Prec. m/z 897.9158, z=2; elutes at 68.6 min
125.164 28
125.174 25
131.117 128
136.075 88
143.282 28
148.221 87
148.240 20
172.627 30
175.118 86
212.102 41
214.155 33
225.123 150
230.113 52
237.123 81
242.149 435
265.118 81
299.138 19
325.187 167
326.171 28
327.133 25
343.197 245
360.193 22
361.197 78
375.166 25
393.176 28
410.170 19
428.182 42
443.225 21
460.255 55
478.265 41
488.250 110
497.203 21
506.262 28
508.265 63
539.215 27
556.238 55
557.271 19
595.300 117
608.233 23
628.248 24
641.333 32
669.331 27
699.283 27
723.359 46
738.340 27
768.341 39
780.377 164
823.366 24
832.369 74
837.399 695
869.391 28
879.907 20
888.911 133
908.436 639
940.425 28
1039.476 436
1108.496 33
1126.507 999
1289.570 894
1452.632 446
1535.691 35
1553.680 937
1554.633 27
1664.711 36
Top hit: IQTYYSMAGGQSFWR
Reliability: 0.99
Chemical formula: C82H115N21O23S
Calculated mass: 1793.8195 Da
Share of listed intensity explained: 91%
Neutral mass: 1793.817 Da
Ions assigned: 136.08 [immonium Y], 175.12 [y(1)], 212.10 [QT-H2O internal], 214.16 [a(2)], 225.12 [b(2)-NH3], 230.11 [QT internal], 237.12 [TY-CO internal], 242.15 [b(2)], 265.12 [TY internal], 299.14 [YY-CO internal], 325.19 [b(3)-H2O], 326.17 [b(3)-NH3], 327.13 [YY internal], 343.20 [b(3)], 361.20 [y(2)], 375.17 [QTY-H2O internal], 393.18 [QTY internal], 410.17 [TYY-H2O internal], 428.18 [TYY internal], 478.27 [a(4)], 488.25 [b(4)-H2O], 506.26 [b(4)], 508.27 [y(3)], 556.24 [QTYY internal], 595.30 [y(4)], 723.36 [y(5)], 738.34 [b(6)-H2O], 768.34 [y(13)-H2O²⁺], 780.38 [y(6)], 832.37 [y(14)-H2O²⁺], 837.40 [y(7)], 869.39 [b(7)-H2O], 888.91 [prec-H2O²⁺], 908.44 [y(8)], 940.43 [b(8)-H2O], 1039.48 [y(9)], 1108.50 [y(10)-H2O], 1126.51 [y(10)], 1289.57 [y(11)], 1452.63 [y(12)], 1553.68 [y(13)], 1664.71 [y(14)-NH3]

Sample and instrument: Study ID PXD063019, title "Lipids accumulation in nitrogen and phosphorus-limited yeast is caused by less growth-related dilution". Organisms in this study: Yarrowia lipolytica and Rhodotorula toruloides. Cleaved with trypsin. Fragmentation by HCD.